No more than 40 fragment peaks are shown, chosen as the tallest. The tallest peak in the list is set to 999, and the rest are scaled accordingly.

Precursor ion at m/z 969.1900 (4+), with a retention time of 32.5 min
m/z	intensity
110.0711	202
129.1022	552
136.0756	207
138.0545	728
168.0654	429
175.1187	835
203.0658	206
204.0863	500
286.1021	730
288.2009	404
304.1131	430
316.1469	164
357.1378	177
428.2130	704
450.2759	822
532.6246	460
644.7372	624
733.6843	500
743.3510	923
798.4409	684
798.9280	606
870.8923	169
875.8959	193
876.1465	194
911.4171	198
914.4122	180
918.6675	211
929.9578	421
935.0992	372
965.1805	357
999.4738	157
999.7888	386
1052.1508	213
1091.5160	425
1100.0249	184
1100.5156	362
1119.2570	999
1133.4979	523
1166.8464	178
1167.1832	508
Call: SDTATGGESAGHATSSQEPSGC[+57.0215]SDQRPAEDLNIRVER picked at isotope +1
Confidence: 0.85
Modified residues: carbamidomethylation on C22 | Formula: C152H246N52O65S | Intensity explained: 39% | Cleavages seen: 9 of 36 | Protein: UBX domain-containing protein 4 (UBXN4, Q92575) | Position in protein: 165-201 | Taxon: Homo sapiens | Neutral mass: 3872.731 Da (M+1 peak)
Labelled peaks:
175.1187 → y1
450.2759 → y7++
798.4409 → y13++
532.6246 → y13+++
1100.0249 → y19++
733.6843 → y19+++
999.4738 → y27+++
1052.1508 → y29+++
1166.8464 → y33+++
203.0658 → b2
304.1131 → b3
1091.5160 → y19-NH3++
286.1021 → b3-H2O
357.1378 → b4-H2O
110.0711 → immonium H
1167.1832 → y33+++ isotope

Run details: Organism: Homo sapiens. Enzyme used for proteolysis: trypsin. Fragmentation = HCD.